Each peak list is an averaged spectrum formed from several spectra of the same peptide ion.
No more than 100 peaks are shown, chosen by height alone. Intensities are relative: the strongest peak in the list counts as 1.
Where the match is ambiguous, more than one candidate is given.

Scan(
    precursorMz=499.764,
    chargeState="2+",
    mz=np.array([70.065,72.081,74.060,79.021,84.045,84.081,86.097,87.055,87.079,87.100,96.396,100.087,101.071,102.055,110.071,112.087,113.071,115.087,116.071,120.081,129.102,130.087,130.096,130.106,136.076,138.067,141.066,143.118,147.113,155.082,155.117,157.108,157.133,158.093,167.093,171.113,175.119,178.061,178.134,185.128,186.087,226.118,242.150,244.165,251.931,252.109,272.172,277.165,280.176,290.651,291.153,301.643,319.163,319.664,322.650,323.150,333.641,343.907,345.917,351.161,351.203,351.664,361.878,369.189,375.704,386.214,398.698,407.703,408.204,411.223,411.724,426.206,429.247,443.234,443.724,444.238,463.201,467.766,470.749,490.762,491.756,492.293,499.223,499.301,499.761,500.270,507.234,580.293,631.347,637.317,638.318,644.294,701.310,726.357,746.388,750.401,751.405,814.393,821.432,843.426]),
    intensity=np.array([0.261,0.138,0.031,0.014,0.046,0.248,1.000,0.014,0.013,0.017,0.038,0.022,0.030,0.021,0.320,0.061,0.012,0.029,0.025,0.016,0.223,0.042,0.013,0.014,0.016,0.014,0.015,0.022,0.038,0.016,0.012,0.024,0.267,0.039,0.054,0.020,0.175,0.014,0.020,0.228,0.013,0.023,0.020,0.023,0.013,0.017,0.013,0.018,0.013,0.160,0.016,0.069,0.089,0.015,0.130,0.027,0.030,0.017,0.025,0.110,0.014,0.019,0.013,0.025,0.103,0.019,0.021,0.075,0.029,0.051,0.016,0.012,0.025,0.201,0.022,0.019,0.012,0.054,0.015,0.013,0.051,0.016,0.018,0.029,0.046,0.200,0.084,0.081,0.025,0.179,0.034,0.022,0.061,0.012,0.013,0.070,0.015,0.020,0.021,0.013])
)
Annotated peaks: 84.045 imm(Q-17) | 86.097 imm(L/I) | 87.100 imm(L/I) 13C | 101.071 imm(Q) | 110.071 imm(H) | 112.087 imm(R-17) | 143.118 int IG-28 | 157.108 y1-18 | 157.133 a2 | 158.093 y1-17 | 171.113 int IG | 175.119 y1 | 185.128 b2 | 186.087 int GQ | 242.150 int AIG | 252.109 int GHG | 290.651 y5-64(2+) | 291.153 y5-64(2+) 13C | 319.163 y6-64(2+) | 319.664 y6-64(2+) 13C | 322.650 y5(2+) | 323.150 int HGQ | 351.161 y6(2+) | 351.664 y6(2+) 13C | 375.704 y7-64(2+) | 386.214 y3-64 | 407.703 y7(2+) | 408.204 y7(2+) 13C | 443.234 y4-64 | 444.238 y4-64 13C | 467.766 p-64(2+) | 490.762 p-18(2+) | 492.293 b5 | 499.761 p(2+) | 507.234 y4 | 580.293 y5-64 | 637.317 y6-64 | 638.318 y6-64 13C | 644.294 y5 | 701.310 y6 | 750.401 y7-64 | 751.405 y7-64 13C | 814.393 y7 | 821.432 y8-64
Interpretation: IAIGHGQM(+15.99)R (confidence 0.99)
Molecular formula: C41H71N15O12S; Calculated monoisotopic mass: 997.5127 Da; Cleavages seen: 5 of 8; Protein: Transcription-repair-coupling factor (mfd, P30958); Position in protein: 838-846

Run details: The sample comes from Escherichia coli. Fragmentation | HCD.